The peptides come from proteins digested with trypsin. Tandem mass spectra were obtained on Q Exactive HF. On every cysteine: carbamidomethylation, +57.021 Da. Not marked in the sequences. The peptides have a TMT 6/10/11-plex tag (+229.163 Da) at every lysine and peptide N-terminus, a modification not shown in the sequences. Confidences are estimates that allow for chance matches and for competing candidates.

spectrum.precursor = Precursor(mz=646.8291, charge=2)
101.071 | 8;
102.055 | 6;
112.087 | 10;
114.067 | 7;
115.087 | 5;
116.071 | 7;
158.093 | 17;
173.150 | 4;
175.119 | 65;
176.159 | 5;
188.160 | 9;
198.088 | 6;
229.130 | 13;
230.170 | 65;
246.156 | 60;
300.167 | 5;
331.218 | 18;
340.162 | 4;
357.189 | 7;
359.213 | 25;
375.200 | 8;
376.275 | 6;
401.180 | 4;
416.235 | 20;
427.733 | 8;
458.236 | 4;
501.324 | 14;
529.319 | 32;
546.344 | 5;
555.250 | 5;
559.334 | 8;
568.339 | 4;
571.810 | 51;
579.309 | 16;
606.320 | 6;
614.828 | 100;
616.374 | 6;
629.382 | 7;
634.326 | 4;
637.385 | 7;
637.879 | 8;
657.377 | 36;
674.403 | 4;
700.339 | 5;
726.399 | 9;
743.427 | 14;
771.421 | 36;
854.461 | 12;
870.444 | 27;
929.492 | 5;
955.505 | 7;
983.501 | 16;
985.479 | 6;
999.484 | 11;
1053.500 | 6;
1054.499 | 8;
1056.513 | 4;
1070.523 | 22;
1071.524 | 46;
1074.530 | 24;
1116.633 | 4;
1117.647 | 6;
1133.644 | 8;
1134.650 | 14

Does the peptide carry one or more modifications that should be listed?
Yes. Present: oxidation on M6.

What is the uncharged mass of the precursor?
1291.644 Da, calculated as (m/z − 1.00728) × 2.

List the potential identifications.
EGLQNM[Oxidation]EAR - 0.99

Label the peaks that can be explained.
101.071 = Imm-Q; 102.055 = Imm-E; 112.087 = Imm-R-NH3; 158.093 = y1-NH3+; 175.119 = y1+; 229.130 = y2-NH3+; 230.170 = whole tag; 246.156 = y2+; 331.218 = a1+; 357.189 = y3-H2O+; 359.213 = b1+; 375.200 = y3+; 416.235 = b2+; 458.236 = y4-CH4SO+; 501.324 = a3+; 529.319 = b3+; 614.828 = prec-CH4SO++; 629.382 = a4+; 657.377 = b4+; 700.339 = y6-CH4SO+; 743.427 = a5+; 771.421 = b5+; 854.461 = b6-CH4SO+; 870.444 = y8-CH4SO+; 983.501 = b7-CH4SO+

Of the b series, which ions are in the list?
b1, b2, b3, b4 and b5.

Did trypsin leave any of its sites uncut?
None present.

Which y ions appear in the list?
y1, y2 and y3.

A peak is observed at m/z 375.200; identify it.
The signal at m/z 375.200 corresponds to y3+, namely the last 3 residues (EAR), charge 1+.